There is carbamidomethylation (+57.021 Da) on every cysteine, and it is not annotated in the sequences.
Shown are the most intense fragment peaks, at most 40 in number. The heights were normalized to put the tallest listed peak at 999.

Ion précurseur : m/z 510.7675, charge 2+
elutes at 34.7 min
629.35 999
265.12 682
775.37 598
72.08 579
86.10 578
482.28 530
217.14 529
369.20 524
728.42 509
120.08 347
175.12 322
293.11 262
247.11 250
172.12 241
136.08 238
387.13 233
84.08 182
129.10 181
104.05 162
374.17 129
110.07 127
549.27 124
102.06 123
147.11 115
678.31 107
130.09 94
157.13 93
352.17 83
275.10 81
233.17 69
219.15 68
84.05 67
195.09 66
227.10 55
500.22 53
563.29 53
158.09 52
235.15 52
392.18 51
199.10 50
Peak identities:
175.12 y1
369.20 y3
482.28 y4
629.35 y5
728.42 y6
293.11 b2
392.18 b3
158.09 y1-NH3
352.17 y3-NH3
275.10 b2-H2O
374.17 b3-H2O
102.06 a1
265.12 a2
195.09 GH internal
72.08 V immonium
84.05 E-H2O immonium
86.10 L/I immonium
110.07 H immonium
120.08 F immonium
136.08 Y immonium
Matches: {"EYVFIGHR": "99%"}
Formula: C48H69N13O12
Precursor error: +1.5 ppm
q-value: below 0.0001
Protein: FG-GAP repeat protein (FUT82_11210, A0A0B7GQC8)

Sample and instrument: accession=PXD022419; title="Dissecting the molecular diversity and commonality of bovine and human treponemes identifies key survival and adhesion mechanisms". Conditions of this sample: organism: Treponema phagedenis; material: cell pellet. The peptides result from digestion with trypsin. Measurements were performed with Q Exactive as the instrument.